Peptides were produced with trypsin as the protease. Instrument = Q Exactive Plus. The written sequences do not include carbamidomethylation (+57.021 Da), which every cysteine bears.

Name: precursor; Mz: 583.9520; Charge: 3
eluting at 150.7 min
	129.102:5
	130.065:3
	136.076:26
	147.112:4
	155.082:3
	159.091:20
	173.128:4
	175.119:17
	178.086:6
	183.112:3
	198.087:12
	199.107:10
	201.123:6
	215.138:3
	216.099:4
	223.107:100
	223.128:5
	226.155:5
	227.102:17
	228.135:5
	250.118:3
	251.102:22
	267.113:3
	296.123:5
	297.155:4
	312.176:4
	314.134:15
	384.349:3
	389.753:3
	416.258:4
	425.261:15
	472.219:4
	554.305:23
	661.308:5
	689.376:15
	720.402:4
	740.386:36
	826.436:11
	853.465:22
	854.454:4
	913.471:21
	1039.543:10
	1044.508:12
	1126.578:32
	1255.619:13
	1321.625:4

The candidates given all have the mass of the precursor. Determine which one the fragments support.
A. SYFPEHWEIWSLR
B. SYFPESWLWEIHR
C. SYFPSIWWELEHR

B
Matched b and y fragment ions: 4 for A, 10 for B and 5 for C.

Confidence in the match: confident
Peaks accounted for:
mz,ion
136.08,Y immonium
159.09,W immonium
175.12,y1
199.11,int(PE-CO)
223.11,a2
227.10,int(PE)
251.10,b2
296.12,int(PES-H2O)
312.18,y2
314.13,int(PES)
425.26,y3
554.31,y4
740.39,y5
853.47,y6
1039.54,y7
1126.58,y8
1255.62,y9